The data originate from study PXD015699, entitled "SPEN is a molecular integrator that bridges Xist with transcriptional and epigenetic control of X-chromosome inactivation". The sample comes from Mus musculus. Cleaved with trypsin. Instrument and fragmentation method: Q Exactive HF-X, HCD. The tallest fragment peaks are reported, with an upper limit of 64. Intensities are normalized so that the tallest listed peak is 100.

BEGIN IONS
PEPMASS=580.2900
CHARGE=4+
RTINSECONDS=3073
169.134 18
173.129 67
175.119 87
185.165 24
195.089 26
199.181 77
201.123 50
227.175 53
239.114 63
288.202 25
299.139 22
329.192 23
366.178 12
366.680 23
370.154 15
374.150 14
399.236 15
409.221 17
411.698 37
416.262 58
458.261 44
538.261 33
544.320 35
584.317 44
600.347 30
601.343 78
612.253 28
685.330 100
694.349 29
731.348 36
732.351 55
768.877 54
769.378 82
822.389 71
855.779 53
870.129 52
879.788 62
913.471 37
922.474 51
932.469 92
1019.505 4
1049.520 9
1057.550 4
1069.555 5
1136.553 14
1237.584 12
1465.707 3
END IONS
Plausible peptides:
1. THMQNIKDITSNIHFEAYR (firm, 99%)
Elemental formula: C101H156N30O31S
Monoisotopic mass: 2317.1273 Da
Matched intensity: 30%
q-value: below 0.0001
Source protein: Septin-9 (Septin9, Q80UG5)
Residues: 541-559
Precursor neutral mass: 2317.131 Da
Peaks accounted for: y1 at 175.119, y3 at 409.221, y4 at 538.261, y5 at 685.330, y6 at 822.389, y6^2 at 411.698, y8 at 1049.520, y9 at 1136.553, y10 at 1237.584, y12 at 1465.707, b2 at 239.114, b3 at 370.154, b5 at 612.253, internal MQN at 374.150, internal KDIT at 458.261